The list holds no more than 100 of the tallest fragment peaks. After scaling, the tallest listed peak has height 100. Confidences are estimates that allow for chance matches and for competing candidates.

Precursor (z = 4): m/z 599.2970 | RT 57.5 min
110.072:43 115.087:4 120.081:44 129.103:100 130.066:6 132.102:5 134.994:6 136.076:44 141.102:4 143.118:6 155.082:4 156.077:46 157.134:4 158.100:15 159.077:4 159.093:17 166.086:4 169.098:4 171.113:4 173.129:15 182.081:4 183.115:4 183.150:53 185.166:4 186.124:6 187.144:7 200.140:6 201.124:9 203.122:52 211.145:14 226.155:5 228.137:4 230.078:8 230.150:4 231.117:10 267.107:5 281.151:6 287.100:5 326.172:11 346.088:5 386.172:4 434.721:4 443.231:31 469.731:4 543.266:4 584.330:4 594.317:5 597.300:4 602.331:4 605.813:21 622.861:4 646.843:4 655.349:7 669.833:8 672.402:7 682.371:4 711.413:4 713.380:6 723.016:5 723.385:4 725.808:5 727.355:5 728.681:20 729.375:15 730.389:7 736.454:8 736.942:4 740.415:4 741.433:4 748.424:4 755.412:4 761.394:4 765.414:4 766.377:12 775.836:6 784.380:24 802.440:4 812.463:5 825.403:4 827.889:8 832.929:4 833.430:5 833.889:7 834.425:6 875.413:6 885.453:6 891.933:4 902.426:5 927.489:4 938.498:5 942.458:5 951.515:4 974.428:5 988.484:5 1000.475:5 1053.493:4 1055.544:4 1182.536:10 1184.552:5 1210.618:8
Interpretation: PLGGWTKDDDVPLDWRMKQH
Match probability: 99%
Could also be: none found
Formula: C107H160N30O31S
Monoisotopic mass: 2393.1586 Da
Error: +0.1 ppm
Share of listed intensity explained: 35%
Bond coverage: 11 of 19
Protein match: Bifunctional 3'-phosphoadenosine 5'-phosphosulfate synthase 2 (PAPSS2, O95340)
Measured neutral mass: 2393.159 Da
Order not shown by the fragments: G3-W5, P12-L13, W15-R16, M17-Q19
Ions assigned: 156.077 -> y1+ | 543.266 -> y4+ | 885.453 -> y6+ | 443.231 -> y6++ | 1000.475 -> y7+ | 1210.618 -> y9+ | 605.813 -> y9++ | 655.349 -> y10++ | 827.889 -> y13++ | 891.933 -> y14++ | 942.458 -> y15++ | 728.681 -> y18+++ | 766.377 -> y19+++ | 211.145 -> b2+ | 740.415 -> b7+ | 1184.552 -> b11+ | 267.107 -> y2-NH3+ | 434.721 -> y6-NH3++ | 597.300 -> y9-NH3++ | 723.385 -> b7-NH3+ | 183.150 -> a2+ | 228.137 -> internal LGG | 326.172 -> internal PLD | 346.088 -> internal DDD | 110.072 -> immonium H | 159.093 -> immonium W

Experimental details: Species listed for the study: Escherichia coli and Homo sapiens. Conditions of this sample: strain: A549; material: cells. The analysis was done without digesting the sample with a protease. Mass spectrometer Orbitrap Exploris 480, fragmentation HCD.